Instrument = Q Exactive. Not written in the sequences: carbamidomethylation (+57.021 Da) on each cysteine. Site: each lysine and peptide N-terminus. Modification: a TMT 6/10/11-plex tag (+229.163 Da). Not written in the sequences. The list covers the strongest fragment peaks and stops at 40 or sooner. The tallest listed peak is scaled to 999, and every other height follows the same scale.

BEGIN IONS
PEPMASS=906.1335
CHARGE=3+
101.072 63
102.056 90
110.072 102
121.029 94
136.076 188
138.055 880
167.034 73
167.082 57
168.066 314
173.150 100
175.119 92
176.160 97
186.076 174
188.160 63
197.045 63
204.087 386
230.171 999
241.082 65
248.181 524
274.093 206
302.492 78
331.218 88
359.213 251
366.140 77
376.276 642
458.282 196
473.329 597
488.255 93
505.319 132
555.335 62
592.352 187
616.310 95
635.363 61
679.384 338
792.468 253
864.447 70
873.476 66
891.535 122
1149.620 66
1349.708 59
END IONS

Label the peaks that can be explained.
376.276 [y1 +K], 505.319 [y2 +E], 592.352 [y3 +S], 679.384 [y4 +S], 792.468 [y5 +L], 891.535 [y6 +V], 1149.620 [y8 +EE], 1349.708 [y10 +AE], 359.213 [b1 +E], 488.255 [b2 +E], 616.310 [b3 +Q], 635.363 [b7-H3PO4^2], 864.447 [b11-H3PO4^2], 331.218 [a1], 873.476 [prec-H3PO4^3], 101.072 [imm Q], 102.056 [imm E], 230.171 [whole tag]

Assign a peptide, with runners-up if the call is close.
EEQLKNS[+79.9663]AEEEVLSSEK, probability 99%

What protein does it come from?
PHD finger protein 14 (PHF14, O94880), residues 78 to 94.

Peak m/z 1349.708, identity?
The ion y10 gives the peak at m/z 1349.708; it corresponds to the last 10 residues (AEEEVLSSEK), charge 1+.

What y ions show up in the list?
y1, y2, y3, y4, y5, y6, y8 and y10.